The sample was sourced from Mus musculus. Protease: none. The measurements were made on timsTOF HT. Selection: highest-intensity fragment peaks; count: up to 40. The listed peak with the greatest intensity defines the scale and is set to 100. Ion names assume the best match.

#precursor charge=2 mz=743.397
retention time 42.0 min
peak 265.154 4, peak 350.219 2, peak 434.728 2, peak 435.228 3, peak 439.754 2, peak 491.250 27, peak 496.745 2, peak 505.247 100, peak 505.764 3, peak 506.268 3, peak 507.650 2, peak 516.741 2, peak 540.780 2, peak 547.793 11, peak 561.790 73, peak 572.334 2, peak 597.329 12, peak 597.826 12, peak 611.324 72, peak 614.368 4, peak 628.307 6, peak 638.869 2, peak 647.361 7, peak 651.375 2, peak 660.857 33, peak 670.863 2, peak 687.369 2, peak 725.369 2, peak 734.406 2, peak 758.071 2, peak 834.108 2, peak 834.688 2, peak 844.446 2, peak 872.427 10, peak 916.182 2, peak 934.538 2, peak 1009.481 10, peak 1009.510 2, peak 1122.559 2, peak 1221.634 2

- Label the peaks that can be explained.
  y2 +VF = 265.154; y5 +HLV = 614.368; b5 = 628.307; b7 +PF = 872.427; b8 +H = 1009.481; b8(2+) = 505.247; b9 +L = 1122.559; b9(2+) = 561.790; b10 +V = 1221.634; b10(2+) = 611.324; b11(2+) +V = 660.857; internal HLV = 350.219

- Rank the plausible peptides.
  [Acetyl]-ATEQRPFHLVVF
Estimated confidence: 0.99
Alternative assignments: none

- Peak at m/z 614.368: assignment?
  The peak at m/z 614.368 is y5: the last 5 residues (HLVVF), charge 1+.

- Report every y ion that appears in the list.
  y2 and y5.

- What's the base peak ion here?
  That peak, m/z 505.247, is b8(2+): the first 8 residues (ATEQRPFH), charge 2+.